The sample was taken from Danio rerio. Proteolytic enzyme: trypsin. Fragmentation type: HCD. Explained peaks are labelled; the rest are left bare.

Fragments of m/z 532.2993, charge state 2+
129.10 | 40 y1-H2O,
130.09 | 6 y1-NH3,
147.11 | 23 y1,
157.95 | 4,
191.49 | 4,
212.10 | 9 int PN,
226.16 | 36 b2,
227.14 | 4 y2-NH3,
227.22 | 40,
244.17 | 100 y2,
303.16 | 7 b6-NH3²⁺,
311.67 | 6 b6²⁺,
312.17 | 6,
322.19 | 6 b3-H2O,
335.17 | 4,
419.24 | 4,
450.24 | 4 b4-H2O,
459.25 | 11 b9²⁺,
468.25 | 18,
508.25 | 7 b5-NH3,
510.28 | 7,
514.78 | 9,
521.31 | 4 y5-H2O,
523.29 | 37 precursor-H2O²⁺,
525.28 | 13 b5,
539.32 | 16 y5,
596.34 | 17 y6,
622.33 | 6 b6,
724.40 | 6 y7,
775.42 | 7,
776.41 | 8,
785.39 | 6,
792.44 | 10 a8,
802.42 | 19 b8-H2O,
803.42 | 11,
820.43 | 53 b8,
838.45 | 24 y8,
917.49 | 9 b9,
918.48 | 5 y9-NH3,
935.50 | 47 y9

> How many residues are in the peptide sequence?
10 residues long.

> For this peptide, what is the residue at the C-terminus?
Lysine (K)

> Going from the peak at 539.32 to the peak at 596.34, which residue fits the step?
Observed 57.02, residue mass 57.02, matched to glycine (G).

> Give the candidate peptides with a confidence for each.
* KPNQGPPTPK (0.99)

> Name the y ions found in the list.
y1, y2, y5, y6, y7, y8 and y9.

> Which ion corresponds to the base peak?
mz=244.17; ion=y2; description=the last 2 residues (PK), charge 1+

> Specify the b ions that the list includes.
b2, b5, b6, b8 and b9.